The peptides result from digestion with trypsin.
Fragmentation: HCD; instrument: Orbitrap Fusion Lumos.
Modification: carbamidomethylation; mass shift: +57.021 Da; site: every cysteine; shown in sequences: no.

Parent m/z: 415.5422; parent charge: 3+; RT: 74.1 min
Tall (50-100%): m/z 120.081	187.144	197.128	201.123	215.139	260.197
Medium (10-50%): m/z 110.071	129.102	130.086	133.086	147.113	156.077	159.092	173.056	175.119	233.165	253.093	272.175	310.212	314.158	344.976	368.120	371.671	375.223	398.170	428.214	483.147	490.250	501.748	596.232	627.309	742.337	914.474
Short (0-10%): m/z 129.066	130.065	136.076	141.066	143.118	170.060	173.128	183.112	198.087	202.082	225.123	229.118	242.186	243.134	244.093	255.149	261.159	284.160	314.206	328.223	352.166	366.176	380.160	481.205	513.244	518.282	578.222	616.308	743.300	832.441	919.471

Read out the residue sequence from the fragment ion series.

Converting the precursor at m/z 415.5422 (3+) to neutral mass gives 1243.605 Da.

The y ladder begins at 19.018 (water plus a proton) and is read from the C-terminus:
y1 147.113: +128.095 = K
y2 260.197: +113.084 = L/I
y3 375.223: +115.026 = D
y4 490.250: +115.027 = maybe D
y5 627.309: +137.059 = H
y6 742.337: +115.028 = D
The whole peptide (MH+) lies 502.28 above the last y ion, matching a gap of unknown composition

What the steps support is [502.28]DH[115.027]DLK; they leave the rest open. L is written for L/I.

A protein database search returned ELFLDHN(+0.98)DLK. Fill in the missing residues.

ELFL weighs 502.279, for the gap of 502.28.
N(+0.98) weighs 115.027, for the gap of 115.027.
Whole peptide: calculated 1243.608 Da, measured 1243.605.

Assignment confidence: confident, 99%
Marked peaks: 110.071 -> imm(H), 120.081 -> imm(F), 129.102 -> y1-18, 130.086 -> y1-17, 147.113 -> y1, 215.139 -> a2, 225.123 -> b2-18, 242.186 -> y2-18, 243.134 -> b2, 260.197 -> y2, 314.158 -> y5^2+, 366.176 -> int LDH, 368.120 -> int DHN(+0.98), 371.671 -> y6^2+, 375.223 -> y3, 428.214 -> y7^2+, 481.205 -> int LDHN(+0.98), 483.147 -> int DHN(+0.98)D, 490.250 -> y4, 501.748 -> y8^2+, 513.244 -> int FLDH, 627.309 -> y5, 742.337 -> y6